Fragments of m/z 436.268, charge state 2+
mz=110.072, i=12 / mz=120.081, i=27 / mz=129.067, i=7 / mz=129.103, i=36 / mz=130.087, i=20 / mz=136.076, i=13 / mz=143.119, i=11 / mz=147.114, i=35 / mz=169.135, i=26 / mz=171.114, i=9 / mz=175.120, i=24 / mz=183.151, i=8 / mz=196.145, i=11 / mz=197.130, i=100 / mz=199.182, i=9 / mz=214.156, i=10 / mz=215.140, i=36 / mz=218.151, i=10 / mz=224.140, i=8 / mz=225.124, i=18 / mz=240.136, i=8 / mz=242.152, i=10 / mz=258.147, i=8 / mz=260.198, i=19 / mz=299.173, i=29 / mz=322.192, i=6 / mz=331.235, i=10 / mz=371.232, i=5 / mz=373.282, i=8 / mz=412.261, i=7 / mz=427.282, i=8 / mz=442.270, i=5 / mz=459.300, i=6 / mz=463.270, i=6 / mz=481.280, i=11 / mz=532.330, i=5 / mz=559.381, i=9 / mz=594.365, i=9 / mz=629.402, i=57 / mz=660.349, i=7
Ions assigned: y1-H2O at 129.103, y1-NH3 at 130.087, y1 at 147.114, a2 at 215.140, b2-H2O at 225.124, internal-ASV-H2O at 240.136, y5-H2O++ at 242.152, internal-ASV at 258.147, b3 at 371.232, y4-H2O at 412.261, b4 at 442.270, y6 at 629.402
Call: ELKASVPK 0.80
Precursor neutral mass: 870.521 Da

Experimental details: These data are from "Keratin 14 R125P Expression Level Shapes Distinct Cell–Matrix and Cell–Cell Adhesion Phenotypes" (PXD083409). Taxonomy: Homo sapiens. Recorded for this sample: material: integrin adhesion complexes from keratinocytes; time: 72 h culture; extract: DTBP-crosslinked integrin adhesion complex isolation, in-gel trypsin digestion. Enzyme: trypsin. Source instrument: Q Exactive HF.